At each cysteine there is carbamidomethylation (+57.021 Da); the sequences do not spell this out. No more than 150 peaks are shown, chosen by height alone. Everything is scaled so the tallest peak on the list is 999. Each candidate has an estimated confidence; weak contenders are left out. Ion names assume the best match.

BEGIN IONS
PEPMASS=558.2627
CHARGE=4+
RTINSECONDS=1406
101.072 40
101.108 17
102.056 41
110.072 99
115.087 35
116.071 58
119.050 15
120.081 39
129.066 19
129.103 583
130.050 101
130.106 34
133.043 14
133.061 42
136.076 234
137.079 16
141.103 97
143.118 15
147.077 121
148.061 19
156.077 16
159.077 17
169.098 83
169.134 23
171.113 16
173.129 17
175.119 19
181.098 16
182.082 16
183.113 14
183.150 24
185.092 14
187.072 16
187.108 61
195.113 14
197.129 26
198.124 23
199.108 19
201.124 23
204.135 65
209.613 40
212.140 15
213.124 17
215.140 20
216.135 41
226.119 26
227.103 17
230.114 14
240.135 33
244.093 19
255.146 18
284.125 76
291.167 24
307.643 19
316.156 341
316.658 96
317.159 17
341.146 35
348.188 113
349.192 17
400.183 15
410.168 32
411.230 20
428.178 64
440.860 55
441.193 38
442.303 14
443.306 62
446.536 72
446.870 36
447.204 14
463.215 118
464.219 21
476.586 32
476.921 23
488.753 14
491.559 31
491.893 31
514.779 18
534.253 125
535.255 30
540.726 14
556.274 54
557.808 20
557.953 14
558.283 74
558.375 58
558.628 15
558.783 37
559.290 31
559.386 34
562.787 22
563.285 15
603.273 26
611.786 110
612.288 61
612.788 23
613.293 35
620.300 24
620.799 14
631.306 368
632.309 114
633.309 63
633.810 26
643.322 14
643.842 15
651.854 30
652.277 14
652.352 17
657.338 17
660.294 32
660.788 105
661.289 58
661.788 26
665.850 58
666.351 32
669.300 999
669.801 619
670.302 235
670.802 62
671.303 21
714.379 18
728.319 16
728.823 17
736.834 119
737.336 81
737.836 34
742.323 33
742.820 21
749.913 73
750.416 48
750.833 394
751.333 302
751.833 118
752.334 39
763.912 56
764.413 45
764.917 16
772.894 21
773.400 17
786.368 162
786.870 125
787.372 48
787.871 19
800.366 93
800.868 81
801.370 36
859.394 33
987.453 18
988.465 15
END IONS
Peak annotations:
669.300: b_10++
669.801: b_10++ isotope
750.833: b_11++
631.306: y_7+
316.156: y_7++
751.333: b_11++ isotope
670.302: b_10++ 2nd isotope
136.076: imm. Y
534.253: y_6+
751.833: b_11++ 2nd isotope
463.215: y_5+
632.309: y_7+ isotope
348.188: y_4+
611.786: b_9++
660.788: b_10-NH3++
141.103: internal PA-CO
316.658: y_7++ isotope
800.366: b_12++
169.098: internal PA
800.868: b_12++ isotope
284.125: internal PAD
446.536: b_10+++
204.135: y_2+
428.178: internal PADGS
633.309: y_7+ 2nd isotope
670.802: b_10++ 3rd isotope
187.108: y_2-NH3+
612.288: b_9++ isotope
661.289: b_10-NH3++ isotope
556.274: internal PADGSK
216.135: internal SK
102.056: imm. E
752.334: b_11++ 3rd isotope
446.870: b_10+++ isotope
801.370: b_12++ 2nd isotope
341.146: internal PADG
613.293: b_9++ 3rd isotope
742.323: b_11-NH3++
240.135: b_2-H2O+
660.294: b_10-H2O++
535.255: y_6+ isotope
661.788: b_10-NH3++ 2nd isotope
197.129: internal VP
603.273: b_9-NH3++
291.167: y_3+
612.788: b_9++ 2nd isotope
198.124: internal SK-H2O
169.134: internal VP-CO
464.219: y_5+ isotope
742.820: b_11-NH3++ isotope
244.093: internal ADG
307.643: y_7-NH3++
349.192: y_4+ isotope
159.077: internal AD-CO
317.159: y_7++ 2nd isotope
101.108: a_1+
137.079: imm. Y isotope
187.072: internal AD
447.204: b_10+++ 2nd isotope
488.753: b_7++
ID: KERYNREMDDYVPADGSKG
Match confidence: high
Lower-ranked matches: none in contention
Molecular formula: C93H144N28O34S | Precursor mass error: +4.3 ppm | Intensity explained: 63% | Cleavages seen: 10 of 18 | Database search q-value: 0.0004 | Precursor neutral mass: 2229.022 Da | Residues the ladder does not order: K1-E7, M8-D9, K18-G19

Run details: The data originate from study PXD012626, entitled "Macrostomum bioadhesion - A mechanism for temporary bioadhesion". Sample source (organism): Macrostomum lignano. Sample conditions: strain: DV1; material: tail tissue; extract: deglycosylated. Proteolysis: Lys-N. The instrument in this experiment was Q Exactive; ions were fragmented by HCD.